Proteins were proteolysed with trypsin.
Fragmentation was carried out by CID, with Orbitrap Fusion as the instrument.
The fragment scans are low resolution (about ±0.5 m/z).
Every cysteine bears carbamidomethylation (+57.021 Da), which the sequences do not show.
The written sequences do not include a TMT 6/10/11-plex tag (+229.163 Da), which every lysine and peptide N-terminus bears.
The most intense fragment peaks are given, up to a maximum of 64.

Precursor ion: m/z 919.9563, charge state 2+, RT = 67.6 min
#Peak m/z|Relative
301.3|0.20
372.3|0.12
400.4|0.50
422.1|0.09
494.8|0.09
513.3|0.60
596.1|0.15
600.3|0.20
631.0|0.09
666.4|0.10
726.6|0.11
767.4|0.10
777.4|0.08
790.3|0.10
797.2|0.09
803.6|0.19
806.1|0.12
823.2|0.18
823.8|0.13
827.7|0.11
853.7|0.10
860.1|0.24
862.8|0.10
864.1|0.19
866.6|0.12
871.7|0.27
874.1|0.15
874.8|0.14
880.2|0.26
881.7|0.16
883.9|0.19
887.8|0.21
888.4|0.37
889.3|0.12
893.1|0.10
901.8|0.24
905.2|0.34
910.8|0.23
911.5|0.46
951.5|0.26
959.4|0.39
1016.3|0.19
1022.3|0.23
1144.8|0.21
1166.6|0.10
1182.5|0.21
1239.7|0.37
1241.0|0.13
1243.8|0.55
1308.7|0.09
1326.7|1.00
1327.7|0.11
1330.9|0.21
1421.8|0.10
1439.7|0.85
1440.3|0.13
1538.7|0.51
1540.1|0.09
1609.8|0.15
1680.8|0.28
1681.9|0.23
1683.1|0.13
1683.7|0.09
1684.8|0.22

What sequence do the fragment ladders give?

Neutral precursor mass: 1837.898 Da, from m/z 919.9563 at charge 2+.

y ladder, read from the C-terminal end, beginning with water plus a proton (19.018):
y 422.1: +403.1 = an open gap
y 596.1: +174.0 = maybe S + S
y 823.2: +227.1 = a mass that would fit A + R, or L/I + N, or Q + V
y 880.2: +57.0 = G
y 951.5: +71.3 = A
y 1022.3: +70.8 = A
y 1182.5: +160.2 = C(+57.02)
y 1239.7: +57.2 = G
y 1326.7: +87.0 = S
y 1439.7: +113.0 = L/I
y 1538.7: +99.0 = V
Beyond the last y ion, up to the whole peptide (MH+): 300.2 = A with the terminal +229.16

b-ion series, N-terminus onward, starting at 1.007 (a proton):
b1 301.3: +300.3 = A with the terminal +229.16
b2 400.4: +99.1 = V
b3 513.3: +112.9 = L/I
b4 600.3: +87.0 = S
b 888.4: +288.1 = a mass that would fit C(+57.02) + Q
b 959.4: +71.0 = A
b 1243.8: +284.4 = a mass that would fit F + H, or H + M(+15.99), or Q + R
b 1330.9: +87.1 = S

From b 1330.9, y 422.1 and the neutral mass: 86.9 = S

Together the steps give AVLSGCAAG(227.1 Da)SS(403.1 Da), with each open stretch written as its mass. I and L are not distinguished.

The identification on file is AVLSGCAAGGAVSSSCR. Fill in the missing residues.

Gap 227.1 -> GAV (227.127)
Gap 403.1 -> SC[Carbamidomethyl]R (403.164)
Whole peptide: calculated 1837.898 Da, measured 1837.898.

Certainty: very strong, 99%
Marked peaks: 1326.7 [y14], 1439.7 [y15], 513.3 [b3], 1243.8 [b12], 1538.7 [y16], 400.4 [b2], 959.4 [b8], 1239.7 [y13], 888.4 [b7], 880.2 [y9], 951.5 [y10], 1022.3 [y11], 910.8 [parent-H2O++], 1330.9 [b13], 1182.5 [y12], 301.3 [b1], 600.3 [b4], 823.2 [y8], 596.1 [y5], 889.3 [b7 isotope], 372.3 [a2], 1327.7 [y14 isotope], 422.1 [y3]